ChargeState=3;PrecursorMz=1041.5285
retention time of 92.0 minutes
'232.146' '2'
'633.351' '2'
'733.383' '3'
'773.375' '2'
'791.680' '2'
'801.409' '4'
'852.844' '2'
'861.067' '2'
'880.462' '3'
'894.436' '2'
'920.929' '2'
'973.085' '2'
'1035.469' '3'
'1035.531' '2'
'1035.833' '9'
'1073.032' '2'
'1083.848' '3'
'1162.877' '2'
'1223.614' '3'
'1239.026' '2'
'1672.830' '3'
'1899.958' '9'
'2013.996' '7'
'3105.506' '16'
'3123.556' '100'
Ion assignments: y6 at 733.383, y7 +F at 880.462, y10 +NQT at 1223.614, b14^2+ at 801.409, b15 +A at 1672.830, b17 +NL at 1899.958, b18 +N at 2013.996, parent-H2O^3+ at 1035.531, parent-NH3^3+ at 1035.833
Proposed sequence: VQGESNIQK(cam)FNDALANLNQTFTTLENR 0.20; (cam)-VQGESNIQKFNDALANLNQTFTTLENR 0.10
Same sequence; the site is what is uncertain.

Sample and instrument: Proteins extracted in SDT buffer at 95°C, FASP digestion with trypsin, peptides extracted with formic acid/acetonitrile into PEG-preloaded vials; nanoLC (RSLC, 2-column, 108 min) DDA on timsTOF HT. Enzyme used for proteolysis: trypsin. Data were collected on timsTOF HT.